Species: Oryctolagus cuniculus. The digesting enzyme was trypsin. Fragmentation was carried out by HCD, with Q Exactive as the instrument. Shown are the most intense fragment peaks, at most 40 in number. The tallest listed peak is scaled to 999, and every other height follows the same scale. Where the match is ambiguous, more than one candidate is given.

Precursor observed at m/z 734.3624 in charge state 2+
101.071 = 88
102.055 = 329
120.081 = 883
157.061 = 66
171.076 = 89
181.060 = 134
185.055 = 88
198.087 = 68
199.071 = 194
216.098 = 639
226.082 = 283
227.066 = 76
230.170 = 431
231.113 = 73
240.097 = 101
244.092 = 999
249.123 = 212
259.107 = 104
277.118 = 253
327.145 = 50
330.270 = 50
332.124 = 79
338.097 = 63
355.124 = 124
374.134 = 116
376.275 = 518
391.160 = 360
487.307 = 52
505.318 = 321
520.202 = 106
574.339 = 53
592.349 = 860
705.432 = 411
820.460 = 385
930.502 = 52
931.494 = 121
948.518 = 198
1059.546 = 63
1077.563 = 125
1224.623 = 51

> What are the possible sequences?
NEFEQDLSEK(+229.16) - confident

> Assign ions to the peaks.
Q immonium at 101.07, E immonium at 102.06, F immonium at 120.08, a2 at 216.10, b2-H2O at 226.08, b2-NH3 at 227.07, whole tag at 230.17, b2 at 244.09, int(EF-CO) at 249.12, int(EF-H2O) at 259.11, int(EF) at 277.12, b3-NH3 at 374.13, y1 at 376.28, b3 at 391.16, y2-H2O at 487.31, y2 at 505.32, b4 at 520.20, y3-H2O at 574.34, y3 at 592.35, y4 at 705.43, y5 at 820.46, y6-H2O at 930.50, y6-NH3 at 931.49, y6 at 948.52, y7-H2O at 1059.55, y7 at 1077.56, y8 at 1224.62

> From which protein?
MICOS complex subunit MIC60 (IMMT, G1SYR9), residues 507 to 516.

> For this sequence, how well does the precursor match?
Calculation gives m/z 734.3619, hence an error of +0.7 ppm.